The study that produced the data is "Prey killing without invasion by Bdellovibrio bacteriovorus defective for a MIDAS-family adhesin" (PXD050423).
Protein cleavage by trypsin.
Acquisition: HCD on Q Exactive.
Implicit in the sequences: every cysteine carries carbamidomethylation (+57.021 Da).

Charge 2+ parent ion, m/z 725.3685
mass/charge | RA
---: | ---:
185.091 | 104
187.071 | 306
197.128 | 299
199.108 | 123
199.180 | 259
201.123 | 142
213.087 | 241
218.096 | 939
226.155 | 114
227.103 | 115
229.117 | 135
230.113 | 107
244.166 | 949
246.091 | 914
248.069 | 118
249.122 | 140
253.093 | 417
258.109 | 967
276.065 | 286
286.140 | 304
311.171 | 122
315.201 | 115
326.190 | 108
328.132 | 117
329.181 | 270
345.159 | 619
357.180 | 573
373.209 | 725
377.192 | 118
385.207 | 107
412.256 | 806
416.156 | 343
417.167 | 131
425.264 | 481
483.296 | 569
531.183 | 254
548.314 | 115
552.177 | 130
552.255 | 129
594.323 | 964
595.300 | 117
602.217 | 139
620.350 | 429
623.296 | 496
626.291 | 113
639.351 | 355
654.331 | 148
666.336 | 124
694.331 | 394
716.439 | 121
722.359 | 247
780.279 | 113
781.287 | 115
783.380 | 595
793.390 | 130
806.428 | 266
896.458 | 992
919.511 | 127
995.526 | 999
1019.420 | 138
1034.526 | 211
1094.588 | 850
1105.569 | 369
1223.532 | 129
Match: NMVADLWHAPAPK
Probability: 99%
Other possibilities: none
Modified residues: none; Error: -0.7 ppm; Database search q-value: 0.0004; Termini: one end was not made by the enzyme; Residues the ladder does not order: N1-M2, P12-K13
Peaks accounted for:
- 244.166: y2 +PK
- 315.201: y3 +A
- 412.256: y4 +P
- 483.296: y5 +A
- 620.350: y6 +H
- 806.428: y7 +W
- 919.511: y8 +L
- 1034.526: y9 +D
- 1105.569: y10 +A
- 246.091: b2 +NM
- 345.159: b3 +V
- 226.155: y2-H2O
- 594.323: y11-NH3++
- 328.132: b3-NH3
- 626.291: b6-H2O
- 218.096: a2
- 286.140: int. VAD
- 377.192: int. HAPA
- 552.255: int. DLWH